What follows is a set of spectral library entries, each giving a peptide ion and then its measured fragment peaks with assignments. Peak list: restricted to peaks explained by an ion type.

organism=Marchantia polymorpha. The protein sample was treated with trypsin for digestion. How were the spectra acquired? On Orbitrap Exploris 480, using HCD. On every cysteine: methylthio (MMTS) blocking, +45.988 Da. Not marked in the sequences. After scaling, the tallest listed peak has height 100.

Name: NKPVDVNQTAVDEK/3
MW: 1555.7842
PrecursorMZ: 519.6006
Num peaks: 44
129.1020 100 y1-H2O
130.0859 16 y1-NH3
143.1179 5 int(AV-CO)
145.0972 6 int(TA-CO)
147.1126 33 y1
169.1334 35 int(PV-CO)
171.1127 5 int(AV)
173.0920 10 int(TA)
187.1073 12 int(VD-CO)
197.1284 9 int(PV)
215.1026 9 int(VD)
225.1349 7 b2-H2O
226.1184 43 b2-NH3
243.1086 6 int(NQ)
243.1451 28 b2
245.0772 6 int(DE)
258.1446 47 y2-H2O
276.1550 55 y2
277.6496 5 b5²⁺
286.1396 9 int(AVD)
312.1548 43 int(PVD)
373.1710 8 y3-H2O
384.2049 5 b7²⁺
386.6958 5 y7-H2O²⁺
387.1865 5 y7-NH3²⁺
391.1818 41 y3
411.2229 16 int(PVDV)
439.2669 8 b4
490.2496 35 y4
525.2667 10 b10-H2O²⁺
537.2679 7 b5-NH3
554.2921 55 b5
561.2864 54 y5
636.3387 5 b6-NH3
653.3641 26 b6
662.3345 48 y6
750.3828 5 b7-NH3
767.4045 10 b7
772.3856 4 y7-H2O
773.3666 17 y7-NH3
790.3915 10 y7
887.4076 5 y8-NH3
904.4382 6 y8
1100.5192 5 y10-H2O
How sure: 99%

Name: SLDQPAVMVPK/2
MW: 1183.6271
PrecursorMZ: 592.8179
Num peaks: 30
129.1021 6 y1-H2O
130.0861 2 y1-NH3
147.1126 6 y1
169.0970 6 int(PA)
173.1283 100 a2
201.1231 37 b2
216.0980 2 int(DQ-CO)
226.1545 6 y2-H2O
229.1180 3 int(LD)
231.1156 3 int(VM)
244.0926 14 int(DQ)
244.1653 40 y2
268.1651 18 int(PAV)
302.1523 1 int(AVM)
316.1497 14 b3
343.2334 8 y3
357.1768 2 int(LDQ)
371.2155 9 y7²⁺
399.2055 31 int(PAVM)
412.1819 3 int(DQPA)
444.2090 2 b4
474.2736 7 y4
498.2738 23 int(PAVMV)
573.3406 3 y5
644.3781 5 y6
741.4315 36 y7
852.4637 5 y8-NH3
869.4860 2 y8
967.4948 2 y9-NH3
984.5162 10 y9
How sure: 99%